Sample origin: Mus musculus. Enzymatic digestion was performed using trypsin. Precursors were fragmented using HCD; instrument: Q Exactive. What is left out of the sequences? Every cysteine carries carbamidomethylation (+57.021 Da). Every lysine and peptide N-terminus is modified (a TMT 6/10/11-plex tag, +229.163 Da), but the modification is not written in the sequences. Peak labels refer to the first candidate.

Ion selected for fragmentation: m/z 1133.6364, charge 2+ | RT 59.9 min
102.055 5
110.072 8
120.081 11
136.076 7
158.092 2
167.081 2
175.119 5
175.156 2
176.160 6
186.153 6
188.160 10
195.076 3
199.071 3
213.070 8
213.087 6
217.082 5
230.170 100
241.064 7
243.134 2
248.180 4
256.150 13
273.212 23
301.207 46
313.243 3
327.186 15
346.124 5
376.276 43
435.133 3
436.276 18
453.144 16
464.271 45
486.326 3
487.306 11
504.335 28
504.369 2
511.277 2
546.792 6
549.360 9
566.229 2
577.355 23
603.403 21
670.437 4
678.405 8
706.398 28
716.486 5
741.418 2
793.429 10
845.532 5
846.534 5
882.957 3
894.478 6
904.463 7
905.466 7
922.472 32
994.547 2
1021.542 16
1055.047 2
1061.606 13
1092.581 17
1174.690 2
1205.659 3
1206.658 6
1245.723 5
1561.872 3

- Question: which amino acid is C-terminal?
  K = lysine.

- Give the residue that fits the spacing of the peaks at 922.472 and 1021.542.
  Subtraction gives 99.070, which matches the residue mass of valine (V) (99.068).

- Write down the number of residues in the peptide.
  A total of 16 residues.

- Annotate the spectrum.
  376.276 y1 +K | 504.335 y2 +Q | 603.403 y3 +V | 716.486 y4 +L | 845.532 y5 +E | 1061.606 y7 +SE | 1174.690 y8 +I | 1245.723 y9 +A | 301.207 b1 +A | 464.271 b2 +Y | 577.355 b3 +L | 706.398 b4 +E | 793.429 b5 +S | 922.472 b6 +E | 1021.542 b7 +V | 1092.581 b8 +A | 1205.659 b9 +I | 486.326 y2-H2O | 487.306 y2-NH3 | 904.463 b6-H2O | 273.212 a1 | 436.276 a2 | 549.360 a3 | 678.405 a4 | 894.478 a6 | 199.071 internal ES-H2O | 217.082 internal ES | 243.134 internal LE | 346.124 internal ESE | 102.055 Imm-E | 136.076 Imm-Y | 230.170 intact tag | 905.466 b6-H2O M+1

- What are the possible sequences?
  AYLESEVAISEELVQK
Est. probability: 99%
Not ruled out: none found